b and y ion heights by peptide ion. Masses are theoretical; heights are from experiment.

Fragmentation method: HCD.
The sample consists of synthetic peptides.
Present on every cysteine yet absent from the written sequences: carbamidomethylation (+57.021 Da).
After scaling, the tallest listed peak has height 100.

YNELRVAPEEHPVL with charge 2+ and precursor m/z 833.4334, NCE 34
132.102	1 y(1)
231.170	16 y(2)
278.114	6 b(2)
328.223	55 y(3)
407.156	7 b(3)
423.727	1 b(7)++
465.282	4 y(4)
472.253	1 b(8)++
520.240	2 b(4)
536.775	2 b(9)++
594.325	2 y(5)
601.296	3 b(10)++
630.359	2 y(11)++
669.826	39 b(11)++
676.341	9 b(5)
718.352	12 b(12)++
767.886	7 b(13)++
775.410	5 b(6)
820.420	4 y(7)
846.447	22 b(7)
891.457	1 y(8)
943.500	2 b(8)
990.525	1 y(9)
1072.542	29 b(9)
1146.627	1 y(10)
1201.585	100 b(10)
1259.711	1 y(11)
1338.644	48 b(11)

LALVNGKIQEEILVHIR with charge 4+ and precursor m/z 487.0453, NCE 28
175.119	12 y(1)
185.128	84 b(2)
213.135	9 y(3)++
262.669	9 y(4)++
288.203	10 y(2)
298.213	18 b(3)
319.211	11 y(5)++
375.753	10 y(6)++
397.281	1 b(4)
425.262	50 y(3)
440.274	3 y(7)++
478.952	10 y(12)+++
504.795	4 y(8)++
516.967	52 y(13)+++
524.330	59 y(4)
549.990	46 y(14)+++
568.345	1 b(6)
568.825	6 y(9)++
587.684	33 y(15)+++
598.338	6 b(11)++
611.363	17 y(16)+++
625.367	14 y(10)++
637.414	59 y(5)
689.414	8 y(11)++
717.925	28 y(12)++
750.498	19 y(6)
774.946	100 y(13)++
824.481	42 y(14)++
879.541	11 y(7)
1008.584	10 y(8)
1136.642	10 y(9)
1195.668	1 b(11)
1249.726	7 y(10)

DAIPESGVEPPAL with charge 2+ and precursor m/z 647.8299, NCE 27
132.102	36 y(1)
187.071	14 b(2)
203.139	3 y(2)
300.155	16 b(3)
300.192	17 y(3)
397.245	100 y(4)
526.287	8 y(5)
769.373	6 b(8)
898.415	7 b(9)
995.504	29 y(10)

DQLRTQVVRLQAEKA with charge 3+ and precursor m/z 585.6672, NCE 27
218.150	13 y(2)
244.093	48 b(2)
357.177	8 b(3)
513.278	2 b(4)
548.815	5 b(9)++
605.357	2 b(10)++
614.326	2 b(5)
669.386	10 b(11)++
704.905	21 b(12)++
769.426	100 b(13)++
833.473	6 b(14)++